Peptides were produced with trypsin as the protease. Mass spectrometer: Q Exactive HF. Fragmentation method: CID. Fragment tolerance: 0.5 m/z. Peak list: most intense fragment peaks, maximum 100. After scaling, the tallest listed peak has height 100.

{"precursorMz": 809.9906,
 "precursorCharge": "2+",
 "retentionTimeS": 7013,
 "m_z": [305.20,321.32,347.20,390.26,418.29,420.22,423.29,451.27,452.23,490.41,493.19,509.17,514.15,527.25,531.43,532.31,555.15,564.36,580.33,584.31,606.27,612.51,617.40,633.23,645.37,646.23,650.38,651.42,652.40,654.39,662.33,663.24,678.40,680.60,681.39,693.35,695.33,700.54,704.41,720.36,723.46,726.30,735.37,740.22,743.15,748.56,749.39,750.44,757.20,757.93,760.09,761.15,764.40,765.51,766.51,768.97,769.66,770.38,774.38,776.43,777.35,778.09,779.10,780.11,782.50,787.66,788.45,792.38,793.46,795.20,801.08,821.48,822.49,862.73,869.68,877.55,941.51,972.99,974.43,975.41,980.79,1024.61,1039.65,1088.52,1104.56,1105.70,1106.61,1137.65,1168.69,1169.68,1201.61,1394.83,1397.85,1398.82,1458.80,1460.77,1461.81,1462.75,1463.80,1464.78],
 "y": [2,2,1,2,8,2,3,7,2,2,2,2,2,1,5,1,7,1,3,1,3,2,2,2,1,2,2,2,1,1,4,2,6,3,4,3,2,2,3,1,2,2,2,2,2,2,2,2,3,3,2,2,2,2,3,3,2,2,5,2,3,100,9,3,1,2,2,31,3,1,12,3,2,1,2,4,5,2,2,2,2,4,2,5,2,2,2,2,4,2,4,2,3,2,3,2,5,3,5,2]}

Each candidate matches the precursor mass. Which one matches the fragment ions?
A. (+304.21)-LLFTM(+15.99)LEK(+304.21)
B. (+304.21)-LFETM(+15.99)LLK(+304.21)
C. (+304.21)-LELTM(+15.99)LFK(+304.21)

Option: A; peptide: (+304.21)-LLFTM(+15.99)LEK(+304.21). Looking at matched b and y ions, we get 12 for A, 6 for B and 5 for C.

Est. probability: 0.99
Fragment matches: y1 451.27; y2 580.33; y3 693.35; y5 941.51; y6 1088.52; y7 1201.61; b1 418.29; b2 531.43; b3 678.40; b6 1039.65; b7 1168.69; a1 390.26; prec-H2O++ 801.08; y1 isotope 452.23; b2 isotope 532.31; b7 isotope 1169.68